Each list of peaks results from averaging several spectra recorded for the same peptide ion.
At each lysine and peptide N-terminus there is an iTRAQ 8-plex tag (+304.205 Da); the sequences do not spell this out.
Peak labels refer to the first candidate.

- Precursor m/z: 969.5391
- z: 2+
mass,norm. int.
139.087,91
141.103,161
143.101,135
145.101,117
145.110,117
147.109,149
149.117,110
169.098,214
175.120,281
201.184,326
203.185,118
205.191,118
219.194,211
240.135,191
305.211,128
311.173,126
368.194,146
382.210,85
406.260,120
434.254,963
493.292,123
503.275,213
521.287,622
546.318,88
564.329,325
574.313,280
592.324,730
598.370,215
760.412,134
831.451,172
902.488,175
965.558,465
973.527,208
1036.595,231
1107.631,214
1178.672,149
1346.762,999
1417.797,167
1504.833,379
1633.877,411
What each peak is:
| m/z | ion |
|---|---|
| 1346.762 | y_15 |
| 434.254 | b_1 |
| 592.324 | b_3 |
| 521.287 | b_2 |
| 965.558 | y_10 |
| 1504.833 | y_17 |
| 564.329 | a_3 |
| 175.120 | y_1 |
| 574.313 | b_3-H2O |
| 1036.595 | y_11 |
| 598.370 | y_6 |
| 1107.631 | y_12 |
| 169.098 | int(AP) |
| 503.275 | b_2-H2O |
| 973.527 | b_8 |
| 240.135 | int(APA) |
| 902.488 | b_7 |
| 831.451 | b_6 |
| 1417.797 | y_16 |
| 141.103 | int(AP-CO) |
| 1178.672 | y_13 |
| 368.194 | int(PAAQ) |
| 760.412 | b_5 |
| 305.211 | tag ion |
| 311.173 | int(APAA) |
| 493.292 | a_2 |
| 406.260 | a_1 |
| 382.210 | int(PAAAA) |
Rank 1: ESAPAAAAPAAQPALAAR
Probability: 99%
Runners-up: none
Calculated mass: 1937.0637 Da | Share of listed intensity explained: 81% | From protein: Dihydrolipoyllysine-residue succinyltransferase component of 2-oxoglutarate dehydrogenase complex (sucB, P0AFG6) | Residues: 157-174 | Protein's organism: Escherichia coli

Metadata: The biological material was derived from Escherichia coli. These are HCD spectra.